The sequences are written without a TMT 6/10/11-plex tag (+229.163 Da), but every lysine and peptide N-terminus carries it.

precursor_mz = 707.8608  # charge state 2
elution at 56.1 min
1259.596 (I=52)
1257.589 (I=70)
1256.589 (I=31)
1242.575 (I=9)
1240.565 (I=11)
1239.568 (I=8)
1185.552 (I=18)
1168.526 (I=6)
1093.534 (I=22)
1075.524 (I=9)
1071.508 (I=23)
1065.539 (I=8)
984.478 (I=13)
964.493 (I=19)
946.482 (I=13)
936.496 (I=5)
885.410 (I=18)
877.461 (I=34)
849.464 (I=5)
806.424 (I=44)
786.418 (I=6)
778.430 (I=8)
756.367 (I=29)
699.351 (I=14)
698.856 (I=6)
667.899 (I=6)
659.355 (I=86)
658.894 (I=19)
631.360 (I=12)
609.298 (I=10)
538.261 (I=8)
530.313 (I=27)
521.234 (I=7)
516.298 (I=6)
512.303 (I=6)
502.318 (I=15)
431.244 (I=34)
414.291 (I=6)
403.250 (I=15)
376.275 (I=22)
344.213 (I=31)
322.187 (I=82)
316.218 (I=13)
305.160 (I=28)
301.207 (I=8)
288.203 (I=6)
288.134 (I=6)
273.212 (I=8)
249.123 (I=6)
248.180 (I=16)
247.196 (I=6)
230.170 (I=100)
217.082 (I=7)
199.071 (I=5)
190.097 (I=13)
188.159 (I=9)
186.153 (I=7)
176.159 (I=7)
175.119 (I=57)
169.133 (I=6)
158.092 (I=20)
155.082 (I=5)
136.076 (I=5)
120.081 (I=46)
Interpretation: NSVEFASEFR - confident
Mods: only the fixed ones
Formula: C60[13C]4H96N15[15N]O20
Monoisotopic mass: 1413.7091 Da
Precursor error: -1.5 ppm
Share of listed intensity explained: 70%
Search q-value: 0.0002
Neutral mass: 1413.707 Da
Peak assignments:
120.08 → immonium F
158.09 → y1-NH3
175.12 → y1
199.07 → internal SE-H2O
217.08 → internal SE
230.17 → cleaved tag
305.16 → y2-NH3
316.22 → a1
322.19 → y2
344.21 → b1
403.25 → a2
431.24 → b2
502.32 → a3
512.30 → b3-H2O
521.23 → y4-NH3
530.31 → b3
538.26 → y4
609.30 → y5
631.36 → a4
659.36 → b4
698.86 → p-H2O++
699.35 → p-NH3++
756.37 → y6
778.43 → a5
806.42 → b5
849.46 → a6
877.46 → b6
885.41 → y7
936.50 → a7
946.48 → b7-H2O
964.49 → b7
984.48 → y8
1065.54 → a8
1071.51 → y9
1075.52 → b8-H2O
1093.53 → b8

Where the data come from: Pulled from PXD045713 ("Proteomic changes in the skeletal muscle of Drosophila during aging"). The sample analysed here came from Drosophila melanogaster. Thoraces (50 per sample) homogenised in 8 M urea, LysC/trypsin digestion, TMT 10-plex labelling, pooled, basic pH reverse-phase fractionation, acidic pH C18 nanoLC-MS/MS on Orbitrap Fusion, data-dependent HCD. Sample conditions: run type: fraction series; strain: w1118; material: thorax (skeletal muscle), male; mixed conditions: age 1 week and 8 weeks; fraction: 10. Peptides were generated by digestion with trypsin. The instrument was Orbitrap Fusion, and the fragmentation method was HCD.